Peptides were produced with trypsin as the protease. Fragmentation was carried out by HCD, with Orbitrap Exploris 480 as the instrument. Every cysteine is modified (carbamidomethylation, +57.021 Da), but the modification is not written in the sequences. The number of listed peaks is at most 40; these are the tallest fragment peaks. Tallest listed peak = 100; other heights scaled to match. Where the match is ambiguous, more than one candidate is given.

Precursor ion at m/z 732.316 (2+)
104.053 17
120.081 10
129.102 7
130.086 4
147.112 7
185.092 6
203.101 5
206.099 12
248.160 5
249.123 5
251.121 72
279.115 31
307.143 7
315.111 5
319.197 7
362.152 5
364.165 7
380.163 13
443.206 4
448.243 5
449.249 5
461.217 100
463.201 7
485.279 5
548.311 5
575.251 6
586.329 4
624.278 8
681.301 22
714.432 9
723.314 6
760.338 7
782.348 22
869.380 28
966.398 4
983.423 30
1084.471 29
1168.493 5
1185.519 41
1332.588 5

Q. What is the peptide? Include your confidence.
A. MFTTNSTGYPGCK
ID confidence: secure, 99%
Not ruled out: nothing close

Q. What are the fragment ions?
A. {"y(1)": 147.112, "y(2)": 307.143, "y(3)": 364.165, "y(4)": 461.217, "y(5)": 624.278, "y(6)": 681.301, "y(7)": 782.348, "y(8)": 869.380, "y(9)": 983.423, "y(10)": 1084.471, "y(11)": 1185.519, "y(12)": 1332.588, "b(2)": 279.115, "b(3)": 380.163, "y(1)-18": 129.102, "y(1)-17": 130.086, "y(4)-18": 443.206, "y(9)-17": 966.398, "y(11)-17": 1168.493, "b(3)-18": 362.152, "b(4)-18": 463.201, "a(2)": 251.121, "p-18^2": 723.314, "internal TT-18": 185.092, "internal TT": 203.101, "internal FT": 249.123, "internal PGC": 315.111, "imm M": 104.053, "imm F": 120.081}

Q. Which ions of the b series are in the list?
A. b2 and b3.